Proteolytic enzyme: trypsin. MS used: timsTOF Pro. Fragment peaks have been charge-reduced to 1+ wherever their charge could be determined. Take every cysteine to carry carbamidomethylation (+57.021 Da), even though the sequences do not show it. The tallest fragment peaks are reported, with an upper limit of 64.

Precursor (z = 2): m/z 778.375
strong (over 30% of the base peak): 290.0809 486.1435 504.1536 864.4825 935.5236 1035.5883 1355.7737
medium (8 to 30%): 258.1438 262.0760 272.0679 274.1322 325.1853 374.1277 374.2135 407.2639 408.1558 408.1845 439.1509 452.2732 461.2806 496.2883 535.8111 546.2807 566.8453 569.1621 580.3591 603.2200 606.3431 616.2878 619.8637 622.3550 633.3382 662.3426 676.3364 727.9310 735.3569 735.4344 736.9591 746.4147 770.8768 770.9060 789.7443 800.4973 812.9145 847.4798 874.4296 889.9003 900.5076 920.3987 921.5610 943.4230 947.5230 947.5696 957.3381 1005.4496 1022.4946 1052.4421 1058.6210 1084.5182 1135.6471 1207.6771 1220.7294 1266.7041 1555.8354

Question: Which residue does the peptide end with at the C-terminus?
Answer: Lysine, K.

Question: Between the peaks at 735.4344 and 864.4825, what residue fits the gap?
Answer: Gap of 129.0481 observed, consistent with residue mass 129.0426 for glutamate (E).

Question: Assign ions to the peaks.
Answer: y3 +FLK at 407.2639, y5 +SQ at 622.3550, y6 +I at 735.4344, y7 +E at 864.4825, y8 +A at 935.5236, y10 +TV at 1135.6471, b2 +EC at 290.0809, b2-H2O at 272.0679, b4-H2O at 504.1536, b5-H2O at 603.2200

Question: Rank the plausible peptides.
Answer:
- ECMTVAEISQFLK - 0.99

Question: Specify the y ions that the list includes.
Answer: y3, y5, y6, y7, y8 and y10.

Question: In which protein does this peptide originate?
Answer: ADP-ribosylation factor-like protein 5A (Arl5a, Q80ZU0), residues 131 to 143.

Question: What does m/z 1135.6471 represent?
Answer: The m/z 1135.6471 peak is y10, meaning the last 10 residues (TVAEISQFLK), charge 1+.